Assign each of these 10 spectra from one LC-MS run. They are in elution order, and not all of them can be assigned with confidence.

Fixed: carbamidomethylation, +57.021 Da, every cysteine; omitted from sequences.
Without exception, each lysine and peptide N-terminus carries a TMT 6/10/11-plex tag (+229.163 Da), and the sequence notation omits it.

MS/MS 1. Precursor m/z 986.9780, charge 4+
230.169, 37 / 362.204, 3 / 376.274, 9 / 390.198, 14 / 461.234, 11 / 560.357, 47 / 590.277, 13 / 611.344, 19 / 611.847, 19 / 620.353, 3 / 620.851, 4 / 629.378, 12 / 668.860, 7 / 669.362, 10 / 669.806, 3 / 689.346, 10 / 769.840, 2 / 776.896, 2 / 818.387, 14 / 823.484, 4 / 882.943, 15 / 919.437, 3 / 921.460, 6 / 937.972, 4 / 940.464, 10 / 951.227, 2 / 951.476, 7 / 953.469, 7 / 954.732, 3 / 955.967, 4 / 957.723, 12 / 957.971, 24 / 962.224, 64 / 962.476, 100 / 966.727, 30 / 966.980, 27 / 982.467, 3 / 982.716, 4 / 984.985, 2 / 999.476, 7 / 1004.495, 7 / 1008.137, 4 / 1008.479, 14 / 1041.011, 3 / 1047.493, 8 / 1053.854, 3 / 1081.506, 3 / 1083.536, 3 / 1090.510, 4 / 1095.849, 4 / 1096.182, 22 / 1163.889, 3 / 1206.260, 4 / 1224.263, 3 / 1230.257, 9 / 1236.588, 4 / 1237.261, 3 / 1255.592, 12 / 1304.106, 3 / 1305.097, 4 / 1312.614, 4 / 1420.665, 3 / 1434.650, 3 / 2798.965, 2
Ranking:
  CAEVETQTGSKDNQGTQTDDAGGGRPPS[Phospho]PSK with an M+2 precursor (fairly confident)
Modifications: phosphorylation on S28; From protein: FAP133 (DIC5, H6UI23); Neutral mass: 3943.883 Da (M+2 peak)
Annotated peaks: 230.17 intact tag, 362.20 a1, 376.27 y1, 390.20 b1, 461.23 b2, 560.36 y3, 590.28 b3, 611.34 y11-H3PO4++, 611.85 y11-H3PO4++ iso1, 629.38 y4-H3PO4, 668.86 y12-H3PO4++, 669.36 y12-H3PO4++ iso1, 689.35 b4, 776.90 y14-H3PO4++, 818.39 b5, 823.48 y6-H3PO4, 882.94 b12++, 919.44 b6, 921.46 y6, 1008.14 b25+++, 1008.48 b25+++ iso1, 1041.01 y19-H3PO4++, 1047.49 b7, 1312.61 b20++

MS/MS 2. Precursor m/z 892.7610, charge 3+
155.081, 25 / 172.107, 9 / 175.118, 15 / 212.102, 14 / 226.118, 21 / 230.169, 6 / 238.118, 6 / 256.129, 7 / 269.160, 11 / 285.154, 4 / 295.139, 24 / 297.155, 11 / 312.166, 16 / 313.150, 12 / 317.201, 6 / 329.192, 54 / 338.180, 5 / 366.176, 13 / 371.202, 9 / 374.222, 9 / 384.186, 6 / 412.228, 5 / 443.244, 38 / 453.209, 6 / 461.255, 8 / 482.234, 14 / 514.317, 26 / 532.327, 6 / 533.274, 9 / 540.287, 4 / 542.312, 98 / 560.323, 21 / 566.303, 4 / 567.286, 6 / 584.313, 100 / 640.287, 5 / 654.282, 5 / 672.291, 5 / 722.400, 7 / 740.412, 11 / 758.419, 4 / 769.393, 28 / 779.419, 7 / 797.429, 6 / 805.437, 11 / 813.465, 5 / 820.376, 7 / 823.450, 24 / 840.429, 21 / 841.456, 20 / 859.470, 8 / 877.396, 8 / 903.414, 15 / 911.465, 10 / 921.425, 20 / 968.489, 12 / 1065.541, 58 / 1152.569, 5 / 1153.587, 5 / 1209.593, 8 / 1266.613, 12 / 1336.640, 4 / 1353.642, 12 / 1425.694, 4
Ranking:
  SGSVPTT[Phospho]PGGTASGGSPGAAGQPGTPGR with an M+1 precursor (leaning)
  SGSVPTTPGGT[Phospho]ASGGSPGAAGQPGTPGR with an M+1 precursor (doubtful)
The fragments leave the site open.
From protein: EF-hand domain-containing protein (CHLRE_06g306700v5, A0A2K3DRD3); Neutral mass: 2675.261 Da (M+1 peak)
Annotated peaks (best match): 155.08 PG internal, 175.12 y1, 212.10 PGG internal, 226.12 QP internal, 230.17 intact tag, 238.12 PGT-H2O internal, 256.13 PGT internal, 297.16 PGAA internal, 312.17 y3-NH3, 313.15 PGGT internal, 317.20 b1, 329.19 y3, 374.22 b2, 384.19 QPGT internal, 412.23 y4-H2O, 443.24 b3-H2O, 461.26 b3, 482.23 PGAAGQ internal, 532.33 a4, 533.27 y12++, 542.31 b4-H2O, 560.32 b4, 566.30 y6-H2O, 567.29 y6-NH3, 584.31 y6, 740.41 b6-H2O, 758.42 b6, 769.39 y8, 840.43 y9, 841.46 b7-H3PO4, 911.47 y10, 921.43 b7-H2O, 968.49 y11, 1065.54 y12, 1152.57 y13, 1209.59 y14, 1266.61 y15, 1353.64 y16

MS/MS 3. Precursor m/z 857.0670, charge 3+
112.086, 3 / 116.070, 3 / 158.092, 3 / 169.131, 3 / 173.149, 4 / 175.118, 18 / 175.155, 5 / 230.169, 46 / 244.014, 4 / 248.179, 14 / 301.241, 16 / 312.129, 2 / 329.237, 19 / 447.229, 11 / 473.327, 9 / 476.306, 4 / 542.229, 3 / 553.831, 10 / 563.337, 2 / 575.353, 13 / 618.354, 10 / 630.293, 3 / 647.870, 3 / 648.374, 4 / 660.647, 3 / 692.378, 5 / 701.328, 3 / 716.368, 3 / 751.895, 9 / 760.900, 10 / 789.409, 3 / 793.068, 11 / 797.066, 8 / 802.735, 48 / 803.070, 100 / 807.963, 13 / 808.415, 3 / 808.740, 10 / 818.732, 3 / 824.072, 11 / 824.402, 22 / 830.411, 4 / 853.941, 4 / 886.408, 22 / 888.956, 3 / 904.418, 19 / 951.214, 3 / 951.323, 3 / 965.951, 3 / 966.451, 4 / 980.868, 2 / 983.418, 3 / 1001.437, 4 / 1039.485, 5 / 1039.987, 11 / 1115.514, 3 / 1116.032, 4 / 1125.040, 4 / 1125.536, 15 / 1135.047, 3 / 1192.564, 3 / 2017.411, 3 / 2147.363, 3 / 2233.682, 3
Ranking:
  VFSEGKESM[Oxidation]DGGAAGGS[Phospho]GAGSR with an M+1 precursor (fairly confident)
Modifications: oxidation on M9 and phosphorylation on S17; From protein: 1,3-beta-glucan synthase (CHLRE_13g574900v5, A0A2K3CZX6); Neutral mass: 2568.179 Da (M+1 peak)
Annotated peaks: 112.09 imm(R-NH3), 158.09 y1-NH3, 175.12 y1, 230.17 intact tag, 301.24 a1, 329.24 b1, 447.23 y5, 476.31 b2, 553.83 b6++, 563.34 b3, 618.35 b7++, 630.29 y8-H3PO4, 692.38 b4, 701.33 y9-H3PO4, 824.07 parent-H3PO4+++, 824.40 parent-H3PO4+++ iso1, 886.41 y12-H3PO4, 1001.44 y13-H3PO4

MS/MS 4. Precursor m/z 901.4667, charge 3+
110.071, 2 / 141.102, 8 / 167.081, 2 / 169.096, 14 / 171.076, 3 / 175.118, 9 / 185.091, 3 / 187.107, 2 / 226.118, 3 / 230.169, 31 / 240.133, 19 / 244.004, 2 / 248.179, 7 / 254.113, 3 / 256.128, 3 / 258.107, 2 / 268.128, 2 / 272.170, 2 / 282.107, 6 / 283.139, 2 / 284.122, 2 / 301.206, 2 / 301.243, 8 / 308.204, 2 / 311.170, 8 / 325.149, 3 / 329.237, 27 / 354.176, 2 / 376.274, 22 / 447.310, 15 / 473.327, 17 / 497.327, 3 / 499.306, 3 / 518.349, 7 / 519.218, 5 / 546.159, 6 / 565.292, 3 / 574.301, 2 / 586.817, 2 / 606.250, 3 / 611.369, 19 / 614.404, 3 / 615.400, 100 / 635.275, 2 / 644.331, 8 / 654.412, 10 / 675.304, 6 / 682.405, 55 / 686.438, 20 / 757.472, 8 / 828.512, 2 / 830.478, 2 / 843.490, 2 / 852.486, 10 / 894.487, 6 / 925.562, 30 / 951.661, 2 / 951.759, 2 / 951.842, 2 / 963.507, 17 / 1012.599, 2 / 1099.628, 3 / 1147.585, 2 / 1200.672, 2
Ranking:
  VPANAPDS[Phospho]PSASVTSSPAAAPAAK (fairly confident)
Modifications: phosphorylation on S8; From protein: SAM domain-containing protein (CHLRE_01g004550v5, A0A2K3E531); Neutral mass: 2701.378 Da
Annotated peaks: 141.10 PA-CO internal, 167.08 PS-H2O internal, 169.10 PA internal, 185.09 PS internal, 187.11 SV internal, 230.17 intact tag, 240.13 PAA internal, 256.13 PSA internal, 283.14 PAN internal, 284.12 APD internal, 301.24 a1, 308.20 y4++, 311.17 PAAA internal, 329.24 b1, 354.18 PANA internal, 376.27 y1, 447.31 y2, 497.33 b3, 518.35 y3, 611.37 b4, 615.40 y4, 654.41 a5, 682.41 b5, 686.44 y5, 757.47 y6, 828.51 y7, 894.49 b7, 925.56 y8, 963.51 b8-H3PO4, 1012.60 y9, 1099.63 y10, 1147.59 b10-H3PO4, 1200.67 y11

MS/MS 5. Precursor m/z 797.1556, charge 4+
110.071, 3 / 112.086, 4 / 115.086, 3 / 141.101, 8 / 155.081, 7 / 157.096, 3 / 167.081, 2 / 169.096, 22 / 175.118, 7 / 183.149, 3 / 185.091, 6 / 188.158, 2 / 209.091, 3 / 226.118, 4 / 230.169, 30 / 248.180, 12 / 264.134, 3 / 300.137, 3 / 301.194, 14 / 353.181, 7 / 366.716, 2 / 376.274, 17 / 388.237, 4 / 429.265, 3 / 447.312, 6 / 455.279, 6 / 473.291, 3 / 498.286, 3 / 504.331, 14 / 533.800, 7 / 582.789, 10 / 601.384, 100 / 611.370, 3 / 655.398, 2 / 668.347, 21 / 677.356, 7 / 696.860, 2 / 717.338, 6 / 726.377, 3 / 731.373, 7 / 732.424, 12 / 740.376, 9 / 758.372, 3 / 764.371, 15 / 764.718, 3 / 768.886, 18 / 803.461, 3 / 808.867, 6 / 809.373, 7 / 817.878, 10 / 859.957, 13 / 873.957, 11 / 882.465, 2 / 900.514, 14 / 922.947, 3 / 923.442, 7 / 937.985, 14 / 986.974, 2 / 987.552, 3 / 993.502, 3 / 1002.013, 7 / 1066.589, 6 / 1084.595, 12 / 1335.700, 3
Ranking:
  AQS[Phospho]INRGQPGDGSGPLQQPSPAMPGAK with an M+1 precursor (confident)
Modifications: phosphorylation on S3; From protein: cGMP-dependent protein kinase (CPKG1, Q695H0); Neutral mass: 3184.593 Da (M+1 peak)
Annotated peaks: 112.09 imm(R-NH3), 141.10 PA-CO internal, 155.08 PG internal, 157.10 PS-CO internal, 167.08 PS-H2O internal, 169.10 PA internal, 185.09 PS internal, 226.12 QP internal, 230.17 intact tag, 300.14 PAM internal, 301.19 y4++, 353.18 PSPA internal, 366.72 y5++, 376.27 y1, 429.27 b2, 447.31 y2, 498.29 b3-H3PO4, 504.33 y3, 533.80 b8-H3PO4++, 582.79 b8++, 601.38 y4, 611.37 b4-H3PO4, 668.35 b11-H3PO4++, 696.86 b12-H3PO4++, 717.34 b11++, 732.42 y5, 740.38 b13-H3PO4++, 768.89 b14-H3PO4++, 803.46 y6, 808.87 b14-H2O++, 809.37 b14-H2O++ iso1, 817.88 b14++, 873.96 b16-H3PO4++, 900.51 y7, 922.95 b16++, 923.44 b16++ iso1, 937.99 b17-H3PO4++, 986.97 b17++, 987.55 y8, 1002.01 b18-H3PO4++, 1066.59 b8-H3PO4, 1084.60 y9, 1335.70 b11-H3PO4

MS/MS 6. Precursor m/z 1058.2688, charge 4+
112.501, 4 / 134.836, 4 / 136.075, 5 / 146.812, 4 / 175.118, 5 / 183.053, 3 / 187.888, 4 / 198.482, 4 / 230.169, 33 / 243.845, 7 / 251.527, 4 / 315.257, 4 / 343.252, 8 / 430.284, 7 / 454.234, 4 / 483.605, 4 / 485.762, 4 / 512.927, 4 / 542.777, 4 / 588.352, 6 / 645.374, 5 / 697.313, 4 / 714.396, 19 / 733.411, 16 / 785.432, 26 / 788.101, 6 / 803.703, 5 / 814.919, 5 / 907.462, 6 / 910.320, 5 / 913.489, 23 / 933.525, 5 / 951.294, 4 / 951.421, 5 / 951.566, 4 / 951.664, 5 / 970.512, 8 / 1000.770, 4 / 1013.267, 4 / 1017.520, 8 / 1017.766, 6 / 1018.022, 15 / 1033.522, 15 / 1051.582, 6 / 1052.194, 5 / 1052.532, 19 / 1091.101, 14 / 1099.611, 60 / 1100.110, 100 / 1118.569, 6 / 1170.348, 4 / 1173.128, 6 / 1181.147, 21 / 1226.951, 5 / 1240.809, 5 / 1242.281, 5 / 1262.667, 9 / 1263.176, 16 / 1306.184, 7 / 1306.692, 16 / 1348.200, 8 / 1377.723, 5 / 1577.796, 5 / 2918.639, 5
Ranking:
  ISGTGS[Phospho]AQGGGGSGSM[Oxidation]SYYPGGKPRPSTALPAGSVYTGR with an M+2 precursor (fairly confident)
Modifications: phosphorylation on S6 and oxidation on M16; From protein: Uncharacterized protein (CHLRE_01g009800v5, A8JCZ9); Neutral mass: 4229.046 Da (M+2 peak)
Annotated peaks: 136.08 imm(Y), 175.12 y1, 230.17 intact tag, 315.26 a1, 343.25 b1, 430.28 b2, 454.23 y9++, 588.35 b4, 645.37 b5, 714.40 b6-H3PO4, 733.41 y20+++, 785.43 b7-H3PO4, 907.46 y9, 913.49 b8-H3PO4, 970.51 b9-H3PO4, 1091.10 y20-NH3++, 1099.61 y20++, 1100.11 y20++ iso1, 1181.15 y21++, 1262.67 y22++, 1263.18 y22++ iso1, 1306.18 y23++, 1306.69 y23++ iso1

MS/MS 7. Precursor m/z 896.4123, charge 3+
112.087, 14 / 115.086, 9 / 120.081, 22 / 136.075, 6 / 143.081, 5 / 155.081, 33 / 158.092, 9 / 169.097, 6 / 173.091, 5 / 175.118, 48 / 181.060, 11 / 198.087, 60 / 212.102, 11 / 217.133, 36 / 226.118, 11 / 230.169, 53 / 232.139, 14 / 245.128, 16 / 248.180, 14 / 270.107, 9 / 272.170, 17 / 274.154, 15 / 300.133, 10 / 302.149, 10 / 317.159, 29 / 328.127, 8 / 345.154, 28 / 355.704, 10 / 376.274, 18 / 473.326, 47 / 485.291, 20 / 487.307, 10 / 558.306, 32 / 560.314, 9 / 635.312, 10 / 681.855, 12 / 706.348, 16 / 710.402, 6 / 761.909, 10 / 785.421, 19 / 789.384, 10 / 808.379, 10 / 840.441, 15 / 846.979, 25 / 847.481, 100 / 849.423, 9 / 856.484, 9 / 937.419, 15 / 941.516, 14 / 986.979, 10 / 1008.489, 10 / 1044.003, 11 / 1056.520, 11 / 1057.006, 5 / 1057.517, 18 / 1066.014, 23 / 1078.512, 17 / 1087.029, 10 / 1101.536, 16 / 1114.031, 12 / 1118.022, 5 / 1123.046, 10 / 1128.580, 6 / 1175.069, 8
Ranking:
  SVS[Phospho]PQEQ[Deamidated]DATAAADGVAAM[Oxidation]TGAVGR with an M+1 precursor (leaning)
  SVS[Phospho]PQEQDATAAADGVAAM[Oxidation]TGAVGR with an M+2 precursor (doubtful)
A deamidated peptide is hard to tell from a heavier isotope of the unmodified one.
Neutral mass: 2686.215 Da (M+1 peak)
Annotated peaks (best match): 112.09 imm(R-NH3), 158.09 y1-NH3, 175.12 y1, 230.17 intact tag, 232.14 y2, 485.29 b3-H3PO4, 560.31 y6, 710.40 b5-H3PO4, 785.42 y9-CH4SO, 808.38 b5, 849.42 y9, 937.42 b6, 941.52 y11-CH4SO

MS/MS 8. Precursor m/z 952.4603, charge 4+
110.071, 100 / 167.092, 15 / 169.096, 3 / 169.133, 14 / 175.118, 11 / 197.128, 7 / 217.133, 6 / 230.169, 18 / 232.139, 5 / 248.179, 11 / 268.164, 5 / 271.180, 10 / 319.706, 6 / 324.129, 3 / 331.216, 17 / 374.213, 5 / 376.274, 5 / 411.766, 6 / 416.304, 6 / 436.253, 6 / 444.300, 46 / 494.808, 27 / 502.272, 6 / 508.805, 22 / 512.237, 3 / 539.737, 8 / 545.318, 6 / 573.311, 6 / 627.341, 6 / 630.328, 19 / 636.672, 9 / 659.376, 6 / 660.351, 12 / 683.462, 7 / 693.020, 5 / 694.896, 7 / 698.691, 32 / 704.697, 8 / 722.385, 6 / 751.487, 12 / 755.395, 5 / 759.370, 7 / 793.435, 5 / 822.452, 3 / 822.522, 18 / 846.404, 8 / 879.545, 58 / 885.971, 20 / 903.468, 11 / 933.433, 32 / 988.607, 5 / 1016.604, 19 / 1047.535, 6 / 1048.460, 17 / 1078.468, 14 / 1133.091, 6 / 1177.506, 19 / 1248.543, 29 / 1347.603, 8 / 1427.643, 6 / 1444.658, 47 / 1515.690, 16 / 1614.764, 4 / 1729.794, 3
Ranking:
  TLPPLAGHPFGAQS[Phospho]GQHADVAPVAEDSSEGAQAAGR with an M+1 precursor (confident)
Modifications: phosphorylation on S14; From protein: Uncharacterized protein (CHLRE_16g682850v5, A0A2K3CUY1); Neutral mass: 3805.812 Da (M+1 peak)
Annotated peaks: 110.07 imm(H), 169.10 AP internal, 169.13 PV-CO internal, 175.12 y1, 197.13 PV internal, 230.17 intact tag, 232.14 y2, 268.16 VAP internal, 324.13 HAD internal, 331.22 b1, 374.21 y4, 416.30 a2, 436.25 PPLAG internal, 444.30 b2, 502.27 y5, 508.81 b8++, 573.31 y6, 630.33 y7, 659.38 b11++, 694.90 b12++, 751.49 b5, 759.37 y8, 793.44 b14-H3PO4++, 822.52 b6, 846.40 y9, 879.55 b7, 885.97 b16-H3PO4++, 933.43 y10, 988.61 a8, 1016.60 b8, 1047.54 b19-H3PO4++, 1048.46 y11, 1177.51 y12, 1248.54 y13, 1347.60 y14, 1427.64 y15-NH3, 1444.66 y15, 1515.69 y16, 1614.76 y17, 1729.79 y18

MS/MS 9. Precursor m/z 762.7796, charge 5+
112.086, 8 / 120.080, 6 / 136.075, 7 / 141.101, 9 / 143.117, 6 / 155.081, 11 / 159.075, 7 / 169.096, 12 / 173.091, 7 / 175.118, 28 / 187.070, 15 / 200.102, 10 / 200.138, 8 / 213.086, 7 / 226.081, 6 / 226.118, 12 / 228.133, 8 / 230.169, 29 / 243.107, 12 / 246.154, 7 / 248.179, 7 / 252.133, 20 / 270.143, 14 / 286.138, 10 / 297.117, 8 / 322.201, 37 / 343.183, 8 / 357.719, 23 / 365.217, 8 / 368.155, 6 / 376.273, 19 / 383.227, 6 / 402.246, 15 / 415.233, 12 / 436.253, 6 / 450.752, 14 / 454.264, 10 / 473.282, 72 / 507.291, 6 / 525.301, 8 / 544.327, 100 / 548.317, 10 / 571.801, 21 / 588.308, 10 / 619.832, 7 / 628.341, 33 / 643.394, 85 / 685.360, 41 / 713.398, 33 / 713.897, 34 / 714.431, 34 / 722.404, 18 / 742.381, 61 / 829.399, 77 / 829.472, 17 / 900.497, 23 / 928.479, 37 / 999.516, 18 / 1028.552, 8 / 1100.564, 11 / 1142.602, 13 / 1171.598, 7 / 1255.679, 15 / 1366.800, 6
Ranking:
  TAAAVADAQNLPAT[Phospho]LAASSSNSTSGAATAVSGPDAGVAR with an M+1 precursor (doubtful)
  TAAAVADAQNLPATLAAS[Phospho]SSNSTSGAATAVSGPDAGVAR with an M+1 precursor (doubtful)
  TAAAVADAQNLPATLAASS[Phospho]SNSTSGAATAVSGPDAGVAR with an M+1 precursor (doubtful)
  TAAAVADAQNLPATLAASSS[Phospho]NSTSGAATAVSGPDAGVAR with an M+1 precursor (doubtful)
The fragments leave the site open.
Neutral mass: 3808.862 Da (M+1 peak)
Annotated peaks (best match): 112.09 imm(R-NH3), 141.10 PA-CO internal, 155.08 GP internal, 159.08 AS internal, 169.10 PA internal, 173.09 AT internal, 175.12 y1, 187.07 AD internal, 200.10 AQ internal, 200.14 NL-CO internal, 213.09 PD internal, 228.13 NL internal, 230.17 intact tag, 243.11 QN internal, 246.15 y2, 286.14 VAD internal, 343.18 y7++, 402.25 y4, 473.28 y5, 544.33 b4, 588.31 y6, 643.39 b5, 685.36 y7, 714.43 b6, 742.38 y8, 900.50 b8, 928.48 y10, 999.52 y11, 1028.55 b9, 1100.56 y12, 1142.60 b10, 1171.60 y13, 1255.68 b11

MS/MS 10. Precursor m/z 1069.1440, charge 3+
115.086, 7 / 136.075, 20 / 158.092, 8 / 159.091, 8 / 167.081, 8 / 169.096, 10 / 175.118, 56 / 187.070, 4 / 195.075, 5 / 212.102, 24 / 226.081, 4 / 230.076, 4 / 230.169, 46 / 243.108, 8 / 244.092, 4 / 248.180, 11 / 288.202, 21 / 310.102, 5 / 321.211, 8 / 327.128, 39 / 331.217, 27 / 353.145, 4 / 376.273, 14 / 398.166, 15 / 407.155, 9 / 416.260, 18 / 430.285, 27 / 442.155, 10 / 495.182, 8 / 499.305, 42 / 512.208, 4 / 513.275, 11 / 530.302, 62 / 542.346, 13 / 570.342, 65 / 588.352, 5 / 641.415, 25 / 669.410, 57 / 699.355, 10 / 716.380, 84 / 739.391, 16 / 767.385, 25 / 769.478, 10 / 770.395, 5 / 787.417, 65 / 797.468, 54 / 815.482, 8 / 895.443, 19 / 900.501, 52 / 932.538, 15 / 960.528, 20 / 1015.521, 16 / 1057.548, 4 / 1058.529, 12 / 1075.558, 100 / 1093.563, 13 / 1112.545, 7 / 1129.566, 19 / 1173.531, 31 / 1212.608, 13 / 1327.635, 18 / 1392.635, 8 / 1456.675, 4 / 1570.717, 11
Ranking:
  TVS[Phospho]AVQYDPNDANEDM[Oxidation]NDLAWNQLR with an M+1 precursor (confident)
Modifications: phosphorylation on S3 and oxidation on M16; From protein: EF-hand domain-containing protein (CHLRE_16g652400v5, A0A2K3CSY2); Neutral mass: 3204.410 Da (M+1 peak)
Annotated peaks: 136.08 imm(Y), 158.09 y1-NH3, 159.09 imm(W), 175.12 y1, 187.07 DA internal, 212.10 PN internal, 226.08 NE-H2O internal, 230.08 ND internal, 230.17 intact tag, 243.11 NQ internal, 244.09 NE internal, 288.20 y2, 327.13 DPN internal, 331.22 b1, 398.17 PNDA internal, 407.16 QYD internal, 416.26 y3, 430.29 b2, 442.16 DPND internal, 499.31 b3-H3PO4, 512.21 PNDAN internal, 513.28 y4-NH3, 530.30 y4, 570.34 b4-H3PO4, 669.41 b5-H3PO4, 699.36 y5-NH3, 716.38 y5, 739.39 a5, 767.39 b5, 770.40 y6-NH3, 787.42 y6, 797.47 b6-H3PO4, 895.44 b6, 900.50 y7, 960.53 b7-H3PO4, 1015.52 y8, 1075.56 b8-H3PO4, 1112.55 y9-NH3, 1129.57 y9, 1173.53 b8, 1212.61 y10-CH4SO, 1327.64 y11-CH4SO, 1456.68 y12-CH4SO, 1570.72 y13-CH4SO

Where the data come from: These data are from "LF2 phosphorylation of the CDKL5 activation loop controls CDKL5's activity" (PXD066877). Sample origin: Chlamydomonas reinhardtii. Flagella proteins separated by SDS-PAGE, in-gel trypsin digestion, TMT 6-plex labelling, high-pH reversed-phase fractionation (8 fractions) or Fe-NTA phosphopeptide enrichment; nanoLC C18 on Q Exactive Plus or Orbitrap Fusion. Digestion protease: trypsin. Which fragmentation method? HCD.